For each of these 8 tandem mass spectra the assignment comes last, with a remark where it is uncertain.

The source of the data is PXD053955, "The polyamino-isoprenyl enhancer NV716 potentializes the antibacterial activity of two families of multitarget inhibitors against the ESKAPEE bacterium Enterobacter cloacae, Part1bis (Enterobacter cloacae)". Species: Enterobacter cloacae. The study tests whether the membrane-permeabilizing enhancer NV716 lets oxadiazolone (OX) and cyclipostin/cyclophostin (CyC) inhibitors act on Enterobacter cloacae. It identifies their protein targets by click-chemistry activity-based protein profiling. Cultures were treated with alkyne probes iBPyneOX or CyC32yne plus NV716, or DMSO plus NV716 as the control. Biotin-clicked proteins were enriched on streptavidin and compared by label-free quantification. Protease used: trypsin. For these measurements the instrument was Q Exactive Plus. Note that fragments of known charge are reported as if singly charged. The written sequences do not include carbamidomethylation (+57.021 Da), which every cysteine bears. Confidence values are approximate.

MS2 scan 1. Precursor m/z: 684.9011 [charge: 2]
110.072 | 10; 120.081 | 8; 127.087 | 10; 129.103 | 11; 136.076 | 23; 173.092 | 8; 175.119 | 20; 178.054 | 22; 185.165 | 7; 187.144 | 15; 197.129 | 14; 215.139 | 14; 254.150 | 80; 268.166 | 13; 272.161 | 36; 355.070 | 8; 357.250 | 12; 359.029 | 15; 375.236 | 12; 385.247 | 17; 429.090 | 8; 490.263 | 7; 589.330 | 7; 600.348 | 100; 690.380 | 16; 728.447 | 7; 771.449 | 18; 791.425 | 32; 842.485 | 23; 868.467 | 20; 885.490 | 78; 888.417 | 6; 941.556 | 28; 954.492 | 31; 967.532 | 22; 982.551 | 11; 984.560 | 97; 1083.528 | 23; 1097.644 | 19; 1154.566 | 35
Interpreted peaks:
y1: 175.12
y3: 375.24
y5: 600.35
y6: 771.45
y7: 885.49
y8: 984.56
y9: 1097.64
b3: 272.16
b4: 385.25
y7-NH3: 868.47
y8-NH3: 967.53
b3-H2O: 254.15
b11-NH3++: 589.33
a4: 357.25
internal TL-CO: 187.14
internal TL-H2O: 197.13
internal TL: 215.14
Best hit: GTLIVNK[+43.0058]PQSLR (fairly confident)
Formula: C59H105N19O18
Calculated mass: 1367.7885 Da
Measured neutral mass: 1367.788 Da
Stretches of unproven order: G1-L3, P8-Q9, S10-L11

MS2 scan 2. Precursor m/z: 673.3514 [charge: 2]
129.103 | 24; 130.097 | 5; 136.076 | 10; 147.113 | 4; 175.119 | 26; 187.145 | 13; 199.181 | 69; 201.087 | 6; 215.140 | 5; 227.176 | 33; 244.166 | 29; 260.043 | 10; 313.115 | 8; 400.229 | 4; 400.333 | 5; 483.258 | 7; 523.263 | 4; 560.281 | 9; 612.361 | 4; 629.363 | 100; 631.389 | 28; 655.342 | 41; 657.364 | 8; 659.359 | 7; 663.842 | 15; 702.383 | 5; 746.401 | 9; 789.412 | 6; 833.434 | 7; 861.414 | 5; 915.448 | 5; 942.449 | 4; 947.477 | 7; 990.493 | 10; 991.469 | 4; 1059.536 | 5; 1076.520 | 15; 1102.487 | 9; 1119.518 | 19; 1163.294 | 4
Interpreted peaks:
y1: 147.11
y2: 244.17
y6: 702.38
y7: 789.41
y9: 990.49
b2: 227.18
y1-H2O: 129.10
a2: 199.18
Best hit: LIENSSSEAK[+43.0058]PK (fairly confident)
Formula: C56H96N16O22
Calculated mass: 1344.6885 Da
Measured neutral mass: 1344.688 Da
Stretches of unproven order: N4-S5, S7-K10

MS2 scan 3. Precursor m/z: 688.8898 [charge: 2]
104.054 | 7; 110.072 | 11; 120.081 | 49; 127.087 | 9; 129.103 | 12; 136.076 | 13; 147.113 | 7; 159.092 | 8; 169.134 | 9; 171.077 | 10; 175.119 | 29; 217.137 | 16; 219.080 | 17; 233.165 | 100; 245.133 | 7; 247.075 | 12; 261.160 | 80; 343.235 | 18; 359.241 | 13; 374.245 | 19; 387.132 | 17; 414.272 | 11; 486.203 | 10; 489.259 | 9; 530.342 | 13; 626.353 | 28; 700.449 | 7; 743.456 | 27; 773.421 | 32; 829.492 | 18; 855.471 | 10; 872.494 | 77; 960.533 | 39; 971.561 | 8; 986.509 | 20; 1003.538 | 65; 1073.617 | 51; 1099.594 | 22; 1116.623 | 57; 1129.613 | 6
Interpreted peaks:
y1: 175.12
y3: 359.24
y4: 530.34
y6: 743.46
y7: 872.49
y8: 1003.54
y9: 1116.62
b2: 261.16
b3: 374.25
y7-NH3: 855.47
y8-NH3: 986.51
y9-NH3: 1099.59
a2: 233.17
internal IM-CO: 217.14
internal IM: 245.13
imm. M: 104.05
imm. F: 120.08
Best hit: FIIMENVK[+43.0058]AIR (fairly confident)
Formula: C62H105N17O16S
Calculated mass: 1375.7646 Da
Measured neutral mass: 1375.765 Da
Stretches of unproven order: F1-I2, N6-V7, A9-I10

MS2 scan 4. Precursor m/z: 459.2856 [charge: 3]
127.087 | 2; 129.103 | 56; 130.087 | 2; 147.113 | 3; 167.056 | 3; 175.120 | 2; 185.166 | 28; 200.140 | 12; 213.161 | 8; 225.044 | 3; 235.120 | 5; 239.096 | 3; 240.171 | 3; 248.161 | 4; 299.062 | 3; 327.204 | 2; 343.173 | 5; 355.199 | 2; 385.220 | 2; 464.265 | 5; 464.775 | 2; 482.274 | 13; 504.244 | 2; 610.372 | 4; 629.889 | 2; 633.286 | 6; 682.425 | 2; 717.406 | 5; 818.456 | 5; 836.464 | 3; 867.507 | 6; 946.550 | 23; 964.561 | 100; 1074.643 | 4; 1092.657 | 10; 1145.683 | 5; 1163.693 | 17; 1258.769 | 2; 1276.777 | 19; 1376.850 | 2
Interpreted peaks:
y1: 147.11
y2: 248.16
y3: 385.22
y4: 482.27
y5: 610.37
y8: 867.51
y9: 964.56
y10: 1092.66
y11: 1163.69
y12: 1276.78
b2: 213.16
b7++: 327.20
y1-H2O: 129.10
y1-NH3: 130.09
y4-H2O: 464.27
y9-H2O: 946.55
y10-H2O: 1074.64
y11-H2O: 1145.68
y12-H2O: 1258.77
y12-H2O++: 629.89
a2: 185.17
internal AK: 200.14
internal PH: 235.12
internal PGSI: 355.20
Best hit: VLAKPGSIKPHTK (confident)
Formula: C63H110N18O16
Calculated mass: 1374.8347 Da
Measured neutral mass: 1374.835 Da
Stretches of unproven order: G6-S7

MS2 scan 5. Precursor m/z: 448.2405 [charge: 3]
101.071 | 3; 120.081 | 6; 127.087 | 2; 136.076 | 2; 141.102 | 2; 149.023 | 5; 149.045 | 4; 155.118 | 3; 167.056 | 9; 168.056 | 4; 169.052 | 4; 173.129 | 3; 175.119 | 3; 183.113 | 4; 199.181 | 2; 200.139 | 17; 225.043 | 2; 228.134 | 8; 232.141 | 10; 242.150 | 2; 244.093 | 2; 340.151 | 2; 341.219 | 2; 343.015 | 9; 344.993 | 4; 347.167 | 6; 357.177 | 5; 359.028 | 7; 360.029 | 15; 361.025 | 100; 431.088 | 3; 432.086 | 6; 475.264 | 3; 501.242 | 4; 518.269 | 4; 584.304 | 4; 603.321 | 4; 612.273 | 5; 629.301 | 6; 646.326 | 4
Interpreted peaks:
y1: 175.12
y2: 232.14
y3: 347.17
y4: 518.27
y5: 646.33
b2: 228.13
b3: 341.22
b5: 584.30
y4-NH3: 501.24
y5-NH3: 629.30
a2: 200.14
internal LNE: 357.18
imm. Q: 101.07
Best hit: NILNELQK[+43.0058]DGR (fairly confident)
Formula: C55H95N19O20
Calculated mass: 1341.7001 Da
Measured neutral mass: 1341.700 Da
Stretches of unproven order: N1-I2, N4-E5

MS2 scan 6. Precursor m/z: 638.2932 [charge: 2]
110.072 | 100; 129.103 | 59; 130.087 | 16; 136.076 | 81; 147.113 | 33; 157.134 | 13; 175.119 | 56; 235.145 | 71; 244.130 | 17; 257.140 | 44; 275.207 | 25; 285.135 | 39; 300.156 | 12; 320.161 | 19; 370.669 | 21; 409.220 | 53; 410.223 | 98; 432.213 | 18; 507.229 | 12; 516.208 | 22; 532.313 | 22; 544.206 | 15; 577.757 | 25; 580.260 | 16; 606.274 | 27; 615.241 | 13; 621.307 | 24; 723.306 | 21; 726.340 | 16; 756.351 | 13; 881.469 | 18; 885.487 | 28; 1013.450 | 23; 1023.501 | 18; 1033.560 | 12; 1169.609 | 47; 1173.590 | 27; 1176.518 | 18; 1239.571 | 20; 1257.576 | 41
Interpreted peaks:
y1: 147.11
y2: 275.21
y5: 532.31
y10: 1013.45
y10++: 507.23
y11: 1176.52
b3: 320.16
b5: 544.21
b6: 615.24
y1-H2O: 129.10
y1-NH3: 130.09
a2: 235.15
a5: 516.21
imm. Y: 136.08
Best hit: VYGAEAEAADKK + an aluminium ion in place of three protons (+23.958 Da) (site open) (fairly confident)
Measured neutral mass: 1274.572 Da

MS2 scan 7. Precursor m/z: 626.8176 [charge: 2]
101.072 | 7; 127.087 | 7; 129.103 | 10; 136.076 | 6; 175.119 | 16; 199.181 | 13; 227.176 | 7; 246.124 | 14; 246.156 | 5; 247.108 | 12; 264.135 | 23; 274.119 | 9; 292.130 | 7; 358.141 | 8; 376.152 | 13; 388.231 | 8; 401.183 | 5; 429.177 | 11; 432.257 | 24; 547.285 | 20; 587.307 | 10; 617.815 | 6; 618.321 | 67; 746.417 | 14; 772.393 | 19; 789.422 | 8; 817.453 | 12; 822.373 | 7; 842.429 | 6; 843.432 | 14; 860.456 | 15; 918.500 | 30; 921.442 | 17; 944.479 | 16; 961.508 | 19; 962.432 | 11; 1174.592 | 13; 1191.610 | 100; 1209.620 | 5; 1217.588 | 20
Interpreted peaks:
y1: 175.12
y2: 246.16
y4: 432.26
y5: 547.29
y6: 618.32
y7: 789.42
y8: 860.46
y9: 961.51
b2: 292.13
y7-NH3: 772.39
y8-NH3: 843.43
y9-NH3: 944.48
b2-H2O: 274.12
b3-NH3: 376.15
a1: 101.07
a2: 264.14
p-H2O++: 617.82
imm. Y: 136.08
Best hit: QYTAK[+43.0058]ADSVAR (fairly confident)
Formula: C52H85N17O19
Calculated mass: 1251.6208 Da
Measured neutral mass: 1251.621 Da
Stretches of unproven order: Q1-Y2, S8-V9

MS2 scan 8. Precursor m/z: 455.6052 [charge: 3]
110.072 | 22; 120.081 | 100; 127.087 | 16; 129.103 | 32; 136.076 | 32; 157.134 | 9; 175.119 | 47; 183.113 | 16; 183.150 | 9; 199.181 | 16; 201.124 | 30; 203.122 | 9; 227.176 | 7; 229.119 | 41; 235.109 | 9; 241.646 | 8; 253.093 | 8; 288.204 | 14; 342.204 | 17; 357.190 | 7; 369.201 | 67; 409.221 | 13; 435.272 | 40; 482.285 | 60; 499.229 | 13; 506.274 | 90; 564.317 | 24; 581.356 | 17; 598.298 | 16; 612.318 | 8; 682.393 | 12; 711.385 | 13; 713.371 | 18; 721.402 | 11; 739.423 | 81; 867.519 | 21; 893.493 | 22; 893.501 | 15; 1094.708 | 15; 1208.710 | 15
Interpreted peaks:
y1: 175.12
y3: 369.20
y4: 482.29
y4++: 241.65
y5: 581.36
y7: 739.42
b2: 229.12
b3: 342.20
y8-NH3: 893.49
a2: 201.12
internal LL-CO: 199.18
internal LL: 227.18
imm. H: 110.07
Best hit: LDLLK[+43.0058]GTVIGHR (leaning)
Measured neutral mass: 1363.794 Da